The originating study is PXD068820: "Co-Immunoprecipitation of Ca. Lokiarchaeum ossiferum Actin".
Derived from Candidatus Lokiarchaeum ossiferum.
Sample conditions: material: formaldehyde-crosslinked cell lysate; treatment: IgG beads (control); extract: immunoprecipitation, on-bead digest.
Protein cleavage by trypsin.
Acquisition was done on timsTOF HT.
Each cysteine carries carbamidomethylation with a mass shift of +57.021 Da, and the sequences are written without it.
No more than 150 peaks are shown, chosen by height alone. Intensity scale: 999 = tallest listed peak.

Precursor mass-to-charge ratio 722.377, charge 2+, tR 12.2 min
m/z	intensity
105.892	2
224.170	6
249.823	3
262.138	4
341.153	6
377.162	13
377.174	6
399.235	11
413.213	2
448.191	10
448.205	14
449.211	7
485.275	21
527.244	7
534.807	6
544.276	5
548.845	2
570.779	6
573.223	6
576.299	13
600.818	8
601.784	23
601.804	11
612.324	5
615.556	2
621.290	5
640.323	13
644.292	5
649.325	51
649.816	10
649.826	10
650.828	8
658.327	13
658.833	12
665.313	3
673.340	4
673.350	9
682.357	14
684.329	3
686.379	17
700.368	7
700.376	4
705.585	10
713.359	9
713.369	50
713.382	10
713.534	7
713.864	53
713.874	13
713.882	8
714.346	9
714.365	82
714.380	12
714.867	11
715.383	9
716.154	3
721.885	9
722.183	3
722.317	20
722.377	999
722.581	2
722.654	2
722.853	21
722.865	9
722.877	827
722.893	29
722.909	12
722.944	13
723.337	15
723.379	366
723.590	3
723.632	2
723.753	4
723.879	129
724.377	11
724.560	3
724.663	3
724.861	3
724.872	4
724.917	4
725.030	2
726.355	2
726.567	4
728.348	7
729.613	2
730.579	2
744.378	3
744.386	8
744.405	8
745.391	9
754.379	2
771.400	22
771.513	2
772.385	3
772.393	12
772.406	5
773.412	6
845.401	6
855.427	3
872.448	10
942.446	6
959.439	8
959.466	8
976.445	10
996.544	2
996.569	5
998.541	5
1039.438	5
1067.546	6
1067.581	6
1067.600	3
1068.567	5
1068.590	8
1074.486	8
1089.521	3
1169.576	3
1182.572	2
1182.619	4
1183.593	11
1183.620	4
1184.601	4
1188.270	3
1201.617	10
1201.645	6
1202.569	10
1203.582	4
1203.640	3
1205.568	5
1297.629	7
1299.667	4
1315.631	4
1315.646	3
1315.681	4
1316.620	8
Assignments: [(722.377, "p^2+"), (713.864, "p-NH3^2+"), (649.325, "b12^2+"), (713.369, "p-H2O^2+"), (601.784, "y11^2+"), (771.400, "b7"), (485.275, "b4"), (682.357, "b6-H2O"), (448.205, "y4"), (377.162, "y3"), (658.327, "y12^2+"), (576.299, "y5"), (640.323, "b12-H2O^2+"), (658.833, "y12^2+ M+1"), (649.826, "b12^2+ M+1"), (872.448, "y8"), (1202.569, "y11"), (649.816, "y12-NH3^2+"), (673.350, "y6"), (744.386, "y7"), (959.466, "y9"), (1068.590, "b10 M+1"), (1297.629, "b12"), (449.211, "y4 M+1"), (700.368, "b6"), (527.244, "int(PKADN(+0.98))"), (1067.581, "b10"), (942.446, "y9-NH3"), (1182.619, "b11"), (262.138, "y2"), (1203.582, "y11 M+1"), (1183.620, "b11 M+1"), (855.427, "y8-NH3"), (1315.646, "y12"), (996.544, "b9"), (754.379, "b7-NH3")]
Putative peptide: KLNESQAPKADN(+0.98)K
Probability correct: 99%
Elemental formula: C60H102N18O23
Monoisotopic mass: 1442.7365 Da
Matched intensity: 42%
Protein: Immunoglobulin G-binding protein A (spa, P38507)
Protein positions: 203-215
Organism: Staphylococcus aureus